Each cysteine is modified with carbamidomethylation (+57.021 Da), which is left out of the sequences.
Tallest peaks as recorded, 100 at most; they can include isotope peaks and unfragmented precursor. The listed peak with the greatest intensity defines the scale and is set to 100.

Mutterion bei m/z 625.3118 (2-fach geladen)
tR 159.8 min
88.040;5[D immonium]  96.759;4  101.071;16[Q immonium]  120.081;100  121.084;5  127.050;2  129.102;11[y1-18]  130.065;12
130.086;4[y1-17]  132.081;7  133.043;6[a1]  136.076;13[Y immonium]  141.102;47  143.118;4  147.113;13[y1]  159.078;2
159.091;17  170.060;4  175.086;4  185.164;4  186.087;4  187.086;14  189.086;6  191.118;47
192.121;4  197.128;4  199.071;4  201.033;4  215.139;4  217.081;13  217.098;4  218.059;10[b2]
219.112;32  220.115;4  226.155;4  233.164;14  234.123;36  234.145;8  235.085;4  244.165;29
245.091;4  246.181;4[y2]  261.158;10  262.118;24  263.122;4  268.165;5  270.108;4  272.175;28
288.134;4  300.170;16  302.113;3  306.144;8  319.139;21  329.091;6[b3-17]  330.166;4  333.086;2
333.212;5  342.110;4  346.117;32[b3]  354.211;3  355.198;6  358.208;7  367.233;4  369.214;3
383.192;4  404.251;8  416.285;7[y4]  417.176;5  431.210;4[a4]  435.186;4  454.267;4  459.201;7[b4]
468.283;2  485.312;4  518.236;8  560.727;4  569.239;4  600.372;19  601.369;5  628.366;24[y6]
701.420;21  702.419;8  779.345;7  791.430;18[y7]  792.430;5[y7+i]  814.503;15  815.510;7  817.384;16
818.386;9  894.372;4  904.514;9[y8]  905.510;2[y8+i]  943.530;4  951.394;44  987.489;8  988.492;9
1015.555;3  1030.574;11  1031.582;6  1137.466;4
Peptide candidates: {"CGQLYPDGLVK": "90%"}
Molecular formula: C55H88N14O17S | Backbone bonds with an ion: 7 of 10 | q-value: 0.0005 | Protein match: V-type proton ATPase subunit (TRIADDRAFT_37067, B3RJ29) | Location: 243-253
Looks chimeric with: FASEITPVAVSK/2 at m/z 624.85, with 219.112 (b2), 234.145 (y2), 306.144 (b3), 333.212 (y3), 404.251 (y4), 435.186 (b4), 600.372 (y6), 701.420 (y7), 814.503 (y8), 1030.574 (y10)

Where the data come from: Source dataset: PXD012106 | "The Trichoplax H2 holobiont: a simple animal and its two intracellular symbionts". Species sampled: Trichoplax sp. H2. Sample details: material: whole animals. Digested with trypsin. Recorded with HCD fragmentation (instrument: Q Exactive).